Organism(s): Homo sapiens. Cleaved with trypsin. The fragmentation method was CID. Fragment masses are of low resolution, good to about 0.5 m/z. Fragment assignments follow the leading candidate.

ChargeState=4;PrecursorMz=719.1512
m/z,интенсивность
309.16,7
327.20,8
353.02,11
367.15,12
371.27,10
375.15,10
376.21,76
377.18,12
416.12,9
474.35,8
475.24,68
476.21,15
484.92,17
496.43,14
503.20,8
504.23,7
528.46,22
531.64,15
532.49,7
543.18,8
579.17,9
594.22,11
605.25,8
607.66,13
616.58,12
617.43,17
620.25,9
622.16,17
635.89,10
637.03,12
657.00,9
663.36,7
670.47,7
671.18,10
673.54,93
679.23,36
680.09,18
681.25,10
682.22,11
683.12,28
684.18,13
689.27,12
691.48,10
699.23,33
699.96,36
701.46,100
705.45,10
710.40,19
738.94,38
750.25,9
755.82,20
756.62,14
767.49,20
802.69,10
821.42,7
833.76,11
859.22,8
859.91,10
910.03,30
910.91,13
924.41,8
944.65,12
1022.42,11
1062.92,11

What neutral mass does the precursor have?
Subtract 1.00728 from the m/z and multiply the result by 4: 2872.576 Da.

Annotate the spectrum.
376.21: y1+; 475.24: y2+; 622.16: y3+; 679.23: y4+; 750.25: y5+; 821.42: y6+; 484.92: y7++; 699.23: y12++; 755.82: y13++; 663.36: b4+; 682.22: b12++; 738.94: b13++; 767.49: b14++; 859.22: b16++; 910.03: b17++; 605.25: y3-NH3+; 474.35: b2-H2O+; 673.54: b12-H2O++; 377.18: y1+ isotope; 476.21: y2+ isotope; 680.09: y4+ isotope

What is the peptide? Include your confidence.
(+229.16)-VYNGAADAASTLLGAITSFAAGFVK(+229.16) [99%]